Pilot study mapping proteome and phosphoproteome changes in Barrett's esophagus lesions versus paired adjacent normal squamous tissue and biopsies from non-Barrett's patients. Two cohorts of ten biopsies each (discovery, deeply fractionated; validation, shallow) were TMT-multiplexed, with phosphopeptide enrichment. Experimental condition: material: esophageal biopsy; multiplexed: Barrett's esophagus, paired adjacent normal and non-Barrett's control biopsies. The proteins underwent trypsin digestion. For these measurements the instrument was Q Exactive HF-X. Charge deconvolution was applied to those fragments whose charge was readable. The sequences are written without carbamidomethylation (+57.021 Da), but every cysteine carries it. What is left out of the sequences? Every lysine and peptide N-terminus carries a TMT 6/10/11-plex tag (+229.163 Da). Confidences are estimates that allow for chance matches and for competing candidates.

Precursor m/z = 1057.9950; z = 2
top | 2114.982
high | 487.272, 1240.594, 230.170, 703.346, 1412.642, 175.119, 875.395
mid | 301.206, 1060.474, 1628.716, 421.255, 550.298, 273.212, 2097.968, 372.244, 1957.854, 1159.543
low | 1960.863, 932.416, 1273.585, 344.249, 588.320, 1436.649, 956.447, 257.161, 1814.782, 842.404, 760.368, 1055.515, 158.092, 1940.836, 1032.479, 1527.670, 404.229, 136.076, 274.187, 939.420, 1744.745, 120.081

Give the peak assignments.
175.119 y1, 274.187 y2, 421.255 y3, 550.298 y4, 842.404 y6, 956.447 y7, 1055.515 y8, 1240.594 y10, 1412.642 y12, 1527.670 y13, 1628.716 y14, 1814.782 y16, 301.206 b1, 372.244 b2, 487.272 b3, 588.320 b4, 703.346 b5, 760.368 b6, 875.395 b7, 932.416 b8, 1060.474 b9, 1159.543 b10, 1273.585 b11, 1436.649 b12, 158.092 y1-NH3, 257.161 y2-NH3, 404.229 y3-NH3, 939.420 y7-NH3, 273.212 a1, 344.249 a2, 1032.479 a9, 2114.982 precursor, 120.081 imm. F, 136.076 imm. Y, 230.170 intact tag

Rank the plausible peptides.
AADTDGDGQVNYEEFVR (prob. 0.99)

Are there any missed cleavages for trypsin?
None.